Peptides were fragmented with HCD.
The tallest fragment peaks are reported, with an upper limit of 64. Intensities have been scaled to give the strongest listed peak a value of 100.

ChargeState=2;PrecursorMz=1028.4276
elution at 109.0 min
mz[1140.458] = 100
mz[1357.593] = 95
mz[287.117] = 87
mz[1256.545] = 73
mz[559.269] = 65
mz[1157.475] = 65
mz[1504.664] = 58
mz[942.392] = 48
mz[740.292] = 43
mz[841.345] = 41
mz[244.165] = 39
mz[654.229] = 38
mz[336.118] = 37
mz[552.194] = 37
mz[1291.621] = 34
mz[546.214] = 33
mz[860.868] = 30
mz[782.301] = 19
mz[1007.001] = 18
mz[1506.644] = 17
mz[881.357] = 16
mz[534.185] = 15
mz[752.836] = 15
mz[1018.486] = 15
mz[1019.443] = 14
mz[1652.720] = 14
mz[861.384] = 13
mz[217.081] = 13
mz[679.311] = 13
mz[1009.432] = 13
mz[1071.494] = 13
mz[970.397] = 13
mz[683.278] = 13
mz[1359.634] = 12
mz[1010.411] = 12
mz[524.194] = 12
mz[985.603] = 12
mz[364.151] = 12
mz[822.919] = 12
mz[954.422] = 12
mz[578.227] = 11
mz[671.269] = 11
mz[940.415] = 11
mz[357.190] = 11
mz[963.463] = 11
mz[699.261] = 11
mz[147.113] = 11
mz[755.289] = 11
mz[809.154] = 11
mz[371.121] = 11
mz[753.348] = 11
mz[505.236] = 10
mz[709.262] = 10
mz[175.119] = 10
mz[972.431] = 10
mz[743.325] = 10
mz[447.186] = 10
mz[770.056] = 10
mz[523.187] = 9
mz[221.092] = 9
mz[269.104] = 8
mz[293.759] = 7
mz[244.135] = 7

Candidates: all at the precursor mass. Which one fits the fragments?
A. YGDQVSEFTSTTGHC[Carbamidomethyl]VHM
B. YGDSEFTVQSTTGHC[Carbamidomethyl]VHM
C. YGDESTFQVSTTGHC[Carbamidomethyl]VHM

B.

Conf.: very strong
Matched peaks: int(SE) 217.081; b2 221.092; y2-H2O 269.104; y2 287.117; b3 336.118; int(SEF) 364.151; a5 524.194; b5-H2O 534.185; y4 546.214; b5 552.194; a6 671.269; y12 2+ 679.311; y5 683.278; b6 699.261; y6 740.292; y13 2+ 752.836; b7-H2O 782.301; y7 841.345; y15 2+ 860.868; b8-H2O 881.357; y8 942.392; b9-H2O 1009.432; b9-NH3 1010.411; y10-NH3 1140.458; y10 1157.475; y11 1256.545; y12 1357.593; y13 1504.664